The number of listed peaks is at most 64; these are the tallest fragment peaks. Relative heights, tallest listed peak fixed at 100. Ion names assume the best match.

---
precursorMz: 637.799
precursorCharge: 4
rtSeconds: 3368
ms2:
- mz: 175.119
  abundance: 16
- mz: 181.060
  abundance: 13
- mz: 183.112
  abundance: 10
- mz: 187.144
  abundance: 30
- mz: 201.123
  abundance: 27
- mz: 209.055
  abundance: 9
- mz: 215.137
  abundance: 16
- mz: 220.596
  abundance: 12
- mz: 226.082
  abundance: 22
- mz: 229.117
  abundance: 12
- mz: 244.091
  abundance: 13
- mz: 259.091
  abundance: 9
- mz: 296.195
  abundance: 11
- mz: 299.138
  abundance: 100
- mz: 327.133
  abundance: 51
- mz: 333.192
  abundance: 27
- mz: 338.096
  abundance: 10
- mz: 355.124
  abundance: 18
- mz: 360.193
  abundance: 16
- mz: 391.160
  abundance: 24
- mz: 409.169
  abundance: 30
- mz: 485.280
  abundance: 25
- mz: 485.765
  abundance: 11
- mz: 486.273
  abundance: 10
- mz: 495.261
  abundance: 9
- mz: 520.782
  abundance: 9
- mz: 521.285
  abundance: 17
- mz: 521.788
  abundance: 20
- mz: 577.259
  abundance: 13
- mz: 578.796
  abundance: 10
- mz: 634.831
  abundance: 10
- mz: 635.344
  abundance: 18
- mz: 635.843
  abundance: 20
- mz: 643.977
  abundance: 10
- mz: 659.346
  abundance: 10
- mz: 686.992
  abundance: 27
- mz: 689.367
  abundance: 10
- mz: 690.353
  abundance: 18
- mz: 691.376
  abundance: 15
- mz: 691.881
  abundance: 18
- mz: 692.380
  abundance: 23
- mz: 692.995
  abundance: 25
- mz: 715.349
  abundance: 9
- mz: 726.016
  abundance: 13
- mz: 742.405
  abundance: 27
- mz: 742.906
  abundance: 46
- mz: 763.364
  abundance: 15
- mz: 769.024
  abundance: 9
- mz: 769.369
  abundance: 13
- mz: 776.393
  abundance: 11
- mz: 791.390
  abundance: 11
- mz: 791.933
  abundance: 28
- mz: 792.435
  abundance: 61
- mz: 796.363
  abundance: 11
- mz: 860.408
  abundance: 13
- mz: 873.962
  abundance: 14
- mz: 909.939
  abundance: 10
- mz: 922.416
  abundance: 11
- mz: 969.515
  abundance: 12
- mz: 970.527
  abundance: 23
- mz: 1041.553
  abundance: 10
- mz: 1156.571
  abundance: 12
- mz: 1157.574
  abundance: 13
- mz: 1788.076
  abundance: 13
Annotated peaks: 333.192 y2 +WK, 577.259 y4 +DE, 690.353 y5 +L, 791.390 y6 +T, 922.416 y7 +M, 796.363 y13 2+, 860.408 y14 2+ +K, 909.939 y15 2+ +V, 692.995 y17 3+ +EE, 726.016 y18 3+ +V, 769.024 y19 3+ +E, 244.091 b2 +EN, 226.082 b2-H2O, 355.124 b3-H2O
Sequence: ENEVEEVKEEGPKEMTLDEWK (confidence 0.99)
Formula: C109H170N26O42S
Theoretical neutral mass: 2547.1687 Da
Share of listed intensity explained: 18%
Taxon: Homo sapiens
Residues the ladder does not order: E1-N2, E9-E14, D18-E19, W20-K21

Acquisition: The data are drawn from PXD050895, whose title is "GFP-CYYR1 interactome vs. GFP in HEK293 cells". Organism(s): Homo sapiens. Experimental condition: strain: HEK293; material: cell lysate; extract: GFP-Trap affinity pull-down. Proteins were digested with trypsin. Mass spectrometer Q Exactive HF-X, fragmentation HCD.